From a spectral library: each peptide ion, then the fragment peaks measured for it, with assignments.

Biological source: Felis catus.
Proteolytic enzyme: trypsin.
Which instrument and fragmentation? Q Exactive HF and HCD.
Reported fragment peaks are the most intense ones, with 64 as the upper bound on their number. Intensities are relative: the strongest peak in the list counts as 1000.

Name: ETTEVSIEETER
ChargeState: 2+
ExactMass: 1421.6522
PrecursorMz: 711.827
mz: [102.056, 105.056, 110.072, 112.979, 120.081, 128.554, 129.103, 136.076, 140.070, 147.113, 157.109, 170.044, 172.229, 173.129, 175.119, 185.093, 195.076, 201.124, 203.102, 207.818, 208.680, 213.088, 231.097, 244.196, 245.114, 257.140, 278.115, 284.161, 285.136, 296.124, 314.134, 330.168, 342.128, 395.193, 405.207, 407.156, 425.163, 443.177, 452.143, 534.253, 663.295, 690.318, 703.320, 707.660, 776.381, 777.374, 863.413, 962.478, 1091.512, 1192.571]
y: [237, 34, 230, 33, 41, 34, 284, 57, 54, 146, 52, 39, 32, 35, 359, 187, 84, 41, 252, 31, 262, 272, 404, 33, 34, 51, 71, 51, 45, 161, 271, 50, 42, 37, 73, 142, 60, 75, 36, 165, 313, 42, 85, 38, 186, 50, 1000, 464, 135, 138]
annotation: ["a1", null, null, null, null, null, null, null, null, null, "y1-H2O", null, null, "int SI-CO", "y1", null, null, "int SI", "a2", null, null, "b2-H2O", "b2", null, null, null, null, null, null, null, "b3-H2O", "int TEV", null, null, "y3", null, null, "b4-H2O", null, "y4", "y5", null, "precursor-NH3 2+", null, "y6", null, "y7", "y8", "y9", "y10"]
How sure: firm